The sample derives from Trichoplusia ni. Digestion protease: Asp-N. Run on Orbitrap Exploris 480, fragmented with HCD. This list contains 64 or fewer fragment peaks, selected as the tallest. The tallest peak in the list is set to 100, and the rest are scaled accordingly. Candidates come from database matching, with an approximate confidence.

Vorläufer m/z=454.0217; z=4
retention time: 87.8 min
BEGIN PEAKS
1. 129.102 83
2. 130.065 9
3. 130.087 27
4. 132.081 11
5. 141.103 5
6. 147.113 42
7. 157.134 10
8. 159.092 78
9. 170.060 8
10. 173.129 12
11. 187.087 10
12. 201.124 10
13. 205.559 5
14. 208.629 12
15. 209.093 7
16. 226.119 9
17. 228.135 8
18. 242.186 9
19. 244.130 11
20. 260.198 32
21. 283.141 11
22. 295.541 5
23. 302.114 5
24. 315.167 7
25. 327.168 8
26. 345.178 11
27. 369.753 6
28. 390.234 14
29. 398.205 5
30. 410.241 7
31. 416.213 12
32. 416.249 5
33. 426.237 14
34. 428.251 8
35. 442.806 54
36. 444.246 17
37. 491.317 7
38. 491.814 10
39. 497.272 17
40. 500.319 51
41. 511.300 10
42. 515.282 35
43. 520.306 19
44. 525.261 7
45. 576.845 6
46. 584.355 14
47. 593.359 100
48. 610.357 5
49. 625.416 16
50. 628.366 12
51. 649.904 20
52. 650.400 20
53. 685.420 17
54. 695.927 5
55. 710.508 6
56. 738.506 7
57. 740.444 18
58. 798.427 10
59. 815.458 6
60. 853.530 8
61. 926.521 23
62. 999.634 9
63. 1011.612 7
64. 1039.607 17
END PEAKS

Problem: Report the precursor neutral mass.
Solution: 1812.058 Da. Working: subtract the proton mass 1.00728 from the m/z, then multiply by 4.

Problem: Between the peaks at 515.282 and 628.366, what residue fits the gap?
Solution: The gap amounts to 113.084; the matching residue is leucine or isoleucine (L/I) at residue mass 113.084.

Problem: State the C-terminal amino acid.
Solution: Lysine, written K.

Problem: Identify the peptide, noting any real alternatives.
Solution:
* DKTVALWDLRNLKLK (99%)

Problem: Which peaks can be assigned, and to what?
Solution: [(147.11, "y1"), (260.20, "y2"), (442.81, "y7++"), (295.54, "y7+++"), (999.63, "y8"), (500.32, "y8++"), (593.36, "y9++"), (649.90, "y10++"), (685.42, "y11++"), (244.13, "b2"), (345.18, "b3"), (444.25, "b4"), (515.28, "b5"), (628.37, "b6"), (129.10, "y1-H2O"), (130.09, "y1-NH3"), (242.19, "y2-H2O"), (491.32, "y8-H2O++"), (584.36, "y9-H2O++"), (226.12, "b2-H2O"), (327.17, "b3-H2O"), (426.24, "b4-H2O"), (497.27, "b5-H2O"), (610.36, "b6-H2O"), (416.25, "a4"), (173.13, "internal-TV-CO"), (201.12, "internal-TV"), (228.14, "internal-NL"), (302.11, "internal-WD"), (159.09, "imm. W"), (650.40, "y10++ M+1")]

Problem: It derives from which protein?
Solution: Probable histone-binding protein Caf1 (LOC113509042, A0A7E5X604), residues 297 to 311.

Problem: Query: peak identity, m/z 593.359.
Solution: The peak at m/z 593.359 is the ion y9++, which here means the last 9 residues (WDLRNLKLK), charge 2+.

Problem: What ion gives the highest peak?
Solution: Assignment for m/z 593.359: y9++, i.e. the last 9 residues (WDLRNLKLK), charge 2+.